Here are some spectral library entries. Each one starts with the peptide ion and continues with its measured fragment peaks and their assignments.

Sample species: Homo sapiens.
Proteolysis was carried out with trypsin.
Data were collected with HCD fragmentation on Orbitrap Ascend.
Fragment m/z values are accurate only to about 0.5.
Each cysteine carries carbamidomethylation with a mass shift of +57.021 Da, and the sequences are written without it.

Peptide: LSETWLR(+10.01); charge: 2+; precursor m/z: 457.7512
119.9 ... 3
129.1 ... 6
130.0 ... 3
137.1 ... 3
143.1 ... 7
147.1 ... 3
157.1 ... 34
158.0 ... 5
173.1 ... 4
175.2 ... 10
185.1 ... 30 <y1>
186.1 ... 8
187.0 ... 2
199.1 ... 13
201.1 ... 9 <b2>
215.1 ... 3
227.1 ... 7
229.0 ... 6
243.1 ... 3
246.1 ... 21
253.1 ... 4
258.9 ... 3
298.2 ... 9 <y2>
308.2 ... 4
328.2 ... 3
338.3 ... 3
340.2 ... 4
347.3 ... 4
358.1 ... 3
372.2 ... 3
375.1 ... 7
380.3 ... 3
382.3 ... 4
409.2 ... 5
423.1 ... 3
425.1 ... 3
448.9 ... 3
465.2 ... 3
476.2 ... 3
484.2 ... 2 <y3>
486.3 ... 4
504.2 ... 56
520.8 ... 3
556.3 ... 3
573.4 ... 15
574.4 ... 3
585.4 ... 9 <y4>
599.3 ... 3 <b5-H2O>
600.3 ... 4
615.4 ... 8
617.3 ... 69 <b5>
618.3 ... 4 <b5 isotope>
688.5 ... 5
696.4 ... 3 <y5-H2O>
712.5 ... 3 <b6-H2O>
713.5 ... 3
714.5 ... 10 <y5>
730.5 ... 100 <b6>
731.3 ... 6 <b6 isotope>
744.4 ... 3
783.5 ... 3 <y6-H2O>
801.5 ... 82 <y6>
802.2 ... 9
816.6 ... 3
Certainty: almost certain, 99%